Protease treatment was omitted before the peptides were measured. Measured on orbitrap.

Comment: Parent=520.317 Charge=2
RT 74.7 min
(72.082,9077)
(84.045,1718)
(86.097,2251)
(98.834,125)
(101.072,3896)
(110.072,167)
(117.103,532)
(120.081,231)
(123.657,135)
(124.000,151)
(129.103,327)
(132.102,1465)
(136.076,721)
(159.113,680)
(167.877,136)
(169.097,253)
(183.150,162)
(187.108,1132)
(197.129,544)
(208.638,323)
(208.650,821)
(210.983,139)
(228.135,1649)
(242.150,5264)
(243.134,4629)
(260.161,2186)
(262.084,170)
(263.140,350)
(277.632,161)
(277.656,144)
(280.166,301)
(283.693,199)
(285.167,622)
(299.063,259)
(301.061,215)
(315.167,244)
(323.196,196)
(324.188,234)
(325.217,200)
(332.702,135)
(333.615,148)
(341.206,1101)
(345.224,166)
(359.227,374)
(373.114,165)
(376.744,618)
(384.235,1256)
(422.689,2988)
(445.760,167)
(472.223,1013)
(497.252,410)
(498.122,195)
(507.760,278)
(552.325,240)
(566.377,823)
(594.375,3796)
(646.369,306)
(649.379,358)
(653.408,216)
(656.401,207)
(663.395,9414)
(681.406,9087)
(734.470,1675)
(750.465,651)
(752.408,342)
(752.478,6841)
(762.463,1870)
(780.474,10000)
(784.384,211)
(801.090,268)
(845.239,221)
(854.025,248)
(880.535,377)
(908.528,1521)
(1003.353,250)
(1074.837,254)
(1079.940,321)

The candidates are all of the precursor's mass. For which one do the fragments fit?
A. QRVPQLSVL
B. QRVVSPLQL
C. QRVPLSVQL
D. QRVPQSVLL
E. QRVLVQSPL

Option C: QRVPLSVQL. Matched b and y ion counts: 5 for A, 7 for B, 11 for C, 5 for D and 5 for E.

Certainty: very strong
Labelled peaks: V immonium (72.082); Q-NH3 immonium (84.045); L/I immonium (86.097); a1 (101.072); y1 (132.102); SV-CO internal (159.113); SV-H2O internal (169.097); SV internal (187.108); VP internal (197.129); VQ internal (228.135); y2-H2O (242.150); y2-NH3 (243.134); y2 (260.161); b2 (285.167); SVQ internal (315.167); b6^2 (341.206); y3 (359.227); b3 (384.235); b8-H2O^2 (445.760); a5 (566.377); b5 (594.375); a6 (653.408); y6 (656.401); b6-H2O (663.395); b6 (681.406); a7 (752.478); b7-H2O (762.463); b7 (780.474); a8 (880.535); b8 (908.528)